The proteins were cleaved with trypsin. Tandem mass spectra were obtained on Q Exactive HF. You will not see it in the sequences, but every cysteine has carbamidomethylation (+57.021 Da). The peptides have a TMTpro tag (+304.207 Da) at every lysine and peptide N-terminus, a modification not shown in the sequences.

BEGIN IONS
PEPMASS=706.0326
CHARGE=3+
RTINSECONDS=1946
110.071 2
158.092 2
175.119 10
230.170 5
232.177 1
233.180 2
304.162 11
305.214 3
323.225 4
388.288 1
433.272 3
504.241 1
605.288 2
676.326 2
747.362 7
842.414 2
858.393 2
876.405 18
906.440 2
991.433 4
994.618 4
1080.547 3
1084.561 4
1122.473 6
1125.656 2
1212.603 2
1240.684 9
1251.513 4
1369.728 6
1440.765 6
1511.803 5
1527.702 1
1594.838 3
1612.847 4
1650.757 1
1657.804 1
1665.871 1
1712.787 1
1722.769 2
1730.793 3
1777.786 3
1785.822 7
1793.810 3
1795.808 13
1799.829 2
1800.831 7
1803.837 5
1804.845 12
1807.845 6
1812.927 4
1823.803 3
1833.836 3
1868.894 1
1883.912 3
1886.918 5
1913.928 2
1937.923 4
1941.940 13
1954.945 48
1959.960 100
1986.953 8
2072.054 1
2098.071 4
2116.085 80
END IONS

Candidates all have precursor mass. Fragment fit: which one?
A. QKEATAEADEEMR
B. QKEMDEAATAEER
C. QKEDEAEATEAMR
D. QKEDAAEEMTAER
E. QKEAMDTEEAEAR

Answer: B
Matched fragment ions of the b and y series: 7 for A, 20 for B, 7 for C, 9 for D and 7 for E.

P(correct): 99%
Assigned peaks:
| m/z | ion |
|---|---|
| 2116.085 | precursor |
| 876.405 | y8 |
| 304.162 | y2 |
| 175.119 | y1 |
| 1240.684 | b5 |
| 747.362 | y7 |
| 1369.728 | b6 |
| 1440.765 | b7 |
| 1122.473 | y10 |
| 1511.803 | b8 |
| 1251.513 | y11 |
| 1812.927 | b11 |
| 1612.847 | b9 |
| 994.618 | b3 |
| 991.433 | y9 |
| 433.272 | b1 |
| 305.214 | whole tag |
| 1594.838 | b9-H2O |
| 676.326 | y6 |
| 605.288 | y5 |
| 842.414 | y12²⁺ |
| 1125.656 | b4 |
| 158.092 | y1-NH3 |
| 858.393 | y8-H2O |
| 1665.871 | b10-H2O |
| 504.241 | y4 |